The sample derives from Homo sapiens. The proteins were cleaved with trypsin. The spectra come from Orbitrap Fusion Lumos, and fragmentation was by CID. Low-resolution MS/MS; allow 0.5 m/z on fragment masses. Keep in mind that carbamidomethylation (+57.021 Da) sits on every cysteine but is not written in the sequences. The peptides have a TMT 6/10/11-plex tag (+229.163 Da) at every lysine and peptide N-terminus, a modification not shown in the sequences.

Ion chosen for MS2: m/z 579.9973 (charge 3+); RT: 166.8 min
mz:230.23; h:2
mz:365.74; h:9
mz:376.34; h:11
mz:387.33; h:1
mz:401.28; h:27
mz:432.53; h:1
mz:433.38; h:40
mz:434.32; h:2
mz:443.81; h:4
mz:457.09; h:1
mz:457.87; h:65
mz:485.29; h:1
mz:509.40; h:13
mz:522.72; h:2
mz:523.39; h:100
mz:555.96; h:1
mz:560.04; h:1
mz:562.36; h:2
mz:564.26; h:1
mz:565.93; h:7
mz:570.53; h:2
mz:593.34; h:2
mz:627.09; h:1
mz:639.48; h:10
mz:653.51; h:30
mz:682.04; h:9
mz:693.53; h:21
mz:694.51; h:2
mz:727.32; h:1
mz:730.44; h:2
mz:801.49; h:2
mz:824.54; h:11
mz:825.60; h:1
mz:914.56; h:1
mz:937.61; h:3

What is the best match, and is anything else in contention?
SFEHALMLFGK (0.99)

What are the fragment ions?
523.39  b7 2+
457.87  b6 2+
433.38  y2
653.51  b9 2+
401.28  b5 2+
693.53  y4
824.54  y5
376.34  y1
365.74  b4 2+
682.04  b10 2+
937.61  y6
562.36  y3-H2O
730.44  b4
434.32  y2 isotope
694.51  y4 isotope
801.49  b5
825.60  y5 isotope
914.56  b6